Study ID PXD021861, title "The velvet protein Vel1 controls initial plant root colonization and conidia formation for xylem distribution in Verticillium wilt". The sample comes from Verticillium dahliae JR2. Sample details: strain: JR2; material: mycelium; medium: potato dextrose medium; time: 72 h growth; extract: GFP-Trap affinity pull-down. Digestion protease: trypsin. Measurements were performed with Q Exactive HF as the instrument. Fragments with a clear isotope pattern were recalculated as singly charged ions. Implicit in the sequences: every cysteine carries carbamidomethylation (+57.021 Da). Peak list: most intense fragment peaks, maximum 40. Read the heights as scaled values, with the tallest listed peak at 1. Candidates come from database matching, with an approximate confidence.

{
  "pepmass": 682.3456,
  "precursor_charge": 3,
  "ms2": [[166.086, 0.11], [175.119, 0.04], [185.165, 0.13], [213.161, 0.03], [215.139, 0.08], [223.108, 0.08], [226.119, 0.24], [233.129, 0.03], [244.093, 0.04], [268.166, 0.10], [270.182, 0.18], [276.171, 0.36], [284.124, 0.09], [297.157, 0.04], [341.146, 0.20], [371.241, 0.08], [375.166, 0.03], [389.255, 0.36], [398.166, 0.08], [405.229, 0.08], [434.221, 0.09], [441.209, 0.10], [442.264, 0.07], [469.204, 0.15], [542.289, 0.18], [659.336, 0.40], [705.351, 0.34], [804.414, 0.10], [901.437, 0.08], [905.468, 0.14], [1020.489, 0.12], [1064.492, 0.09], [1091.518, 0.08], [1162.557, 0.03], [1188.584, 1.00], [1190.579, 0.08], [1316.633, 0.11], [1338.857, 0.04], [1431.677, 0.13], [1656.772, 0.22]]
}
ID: FKIPQDGAPADTVYHMVR - very strong, 99%
Modified residues: none
Chemical formula: C92H141N25O26S
Error: -2.5 ppm
Residues the ladder does not order: F1-K2, P4-Q5, G7-A8, M16-V17
Fragment matches: 175.12 y1, 405.23 y3, 542.29 y4, 705.35 y5, 804.41 y6, 905.47 y7, 1020.49 y8, 1091.52 y9, 1188.58 y10, 1316.63 y12, 1431.68 y13, 1656.77 y15, 276.17 b2, 389.26 b3, 371.24 b3-H2O, 226.12 internal-PQ, 244.09 internal-QD, 284.12 internal-PAD, 297.16 internal-GAPA, 341.15 internal-PQD, 398.17 internal-PQDG, 469.20 internal-PQDGA